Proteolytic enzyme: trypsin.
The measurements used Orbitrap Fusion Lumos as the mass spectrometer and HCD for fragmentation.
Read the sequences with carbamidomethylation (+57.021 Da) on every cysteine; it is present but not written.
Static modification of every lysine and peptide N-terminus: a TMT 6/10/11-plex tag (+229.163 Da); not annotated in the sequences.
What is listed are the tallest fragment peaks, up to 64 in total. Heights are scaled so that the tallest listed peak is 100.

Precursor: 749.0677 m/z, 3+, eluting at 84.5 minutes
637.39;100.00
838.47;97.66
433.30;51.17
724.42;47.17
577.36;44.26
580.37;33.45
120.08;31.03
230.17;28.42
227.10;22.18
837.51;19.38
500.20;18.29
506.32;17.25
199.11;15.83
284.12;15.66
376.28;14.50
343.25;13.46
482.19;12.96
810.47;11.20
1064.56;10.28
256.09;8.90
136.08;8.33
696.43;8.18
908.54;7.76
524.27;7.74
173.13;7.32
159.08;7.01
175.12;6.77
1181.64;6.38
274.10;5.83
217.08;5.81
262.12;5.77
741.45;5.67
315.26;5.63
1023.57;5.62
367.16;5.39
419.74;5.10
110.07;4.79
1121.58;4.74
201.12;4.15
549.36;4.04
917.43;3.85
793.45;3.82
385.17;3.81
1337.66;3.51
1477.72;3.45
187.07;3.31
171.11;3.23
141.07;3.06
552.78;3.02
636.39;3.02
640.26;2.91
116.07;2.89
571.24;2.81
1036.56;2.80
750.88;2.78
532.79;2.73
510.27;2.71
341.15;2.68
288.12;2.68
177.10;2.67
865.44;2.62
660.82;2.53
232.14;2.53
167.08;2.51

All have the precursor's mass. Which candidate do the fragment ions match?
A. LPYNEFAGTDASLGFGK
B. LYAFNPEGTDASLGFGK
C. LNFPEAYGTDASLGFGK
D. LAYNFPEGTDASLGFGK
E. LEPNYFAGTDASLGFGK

Candidate B.

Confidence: 0.99
Assignments:
- 376.28: y1
- 433.30: y2
- 580.37: y3
- 637.39: y4
- 837.51: y6
- 908.54: y7
- 1023.57: y8
- 1181.64: y10
- 343.25: b1
- 506.32: b2
- 577.36: b3
- 724.42: b4
- 838.47: b5
- 1064.56: b7
- 1121.58: b8
- 1337.66: b10
- 1477.72: b12-H2O
- 315.26: a1
- 549.36: a3
- 696.43: a4
- 810.47: a5
- 1036.56: a7
- 141.07: internal-GT-H2O
- 159.08: internal-GT
- 171.11: internal-LG
- 173.13: internal-SL-CO
- 187.07: internal-EG
- 199.11: internal-PE-CO
- 201.12: internal-SL
- 217.08: internal-TD
- 227.10: internal-PE
- 256.09: internal-GTD-H2O
- 262.12: internal-FN
- 274.10: internal-GTD
- 284.12: internal-PEG
- 288.12: internal-EGT
- 341.15: internal-NPE
- 385.17: internal-PEGT
- 500.20: internal-PEGTD
- 571.24: internal-PEGTDA
- 120.08: imm. F
- 136.08: imm. Y
- 230.17: cleaved tag